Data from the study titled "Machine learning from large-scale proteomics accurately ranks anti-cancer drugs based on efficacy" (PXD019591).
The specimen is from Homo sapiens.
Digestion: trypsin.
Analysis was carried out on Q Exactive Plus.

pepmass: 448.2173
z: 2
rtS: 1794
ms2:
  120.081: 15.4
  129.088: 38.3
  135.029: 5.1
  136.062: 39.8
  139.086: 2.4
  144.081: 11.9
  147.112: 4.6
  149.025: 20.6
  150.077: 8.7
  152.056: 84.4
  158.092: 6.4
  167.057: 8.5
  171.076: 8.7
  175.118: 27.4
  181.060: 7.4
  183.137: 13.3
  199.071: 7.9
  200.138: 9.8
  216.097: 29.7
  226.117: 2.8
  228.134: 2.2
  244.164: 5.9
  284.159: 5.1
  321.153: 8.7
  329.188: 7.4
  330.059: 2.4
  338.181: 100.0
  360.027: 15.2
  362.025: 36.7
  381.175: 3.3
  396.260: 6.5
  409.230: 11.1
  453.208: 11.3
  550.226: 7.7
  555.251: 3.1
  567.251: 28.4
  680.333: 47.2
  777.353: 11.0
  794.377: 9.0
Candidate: TNLNDYR
Assignment confidence: 99%
Precursor error: +0.6 ppm
Bonds covered: 6 of 6
Measured neutral mass: 894.420 Da
Peptide ends: one end was not made by the enzyme
Residues the ladder does not order: none
Ion assignments: y1 at 175.118; y2 at 338.181; y3 at 453.208; y4 at 567.251; y5 at 680.333; y6 at 794.377; b2 at 216.097; y1-NH3 at 158.092; y2-NH3 at 321.153; y4-NH3 at 550.226; y6-NH3 at 777.353; b2-NH3 at 199.071; int NL-CO at 200.138; int NL at 228.134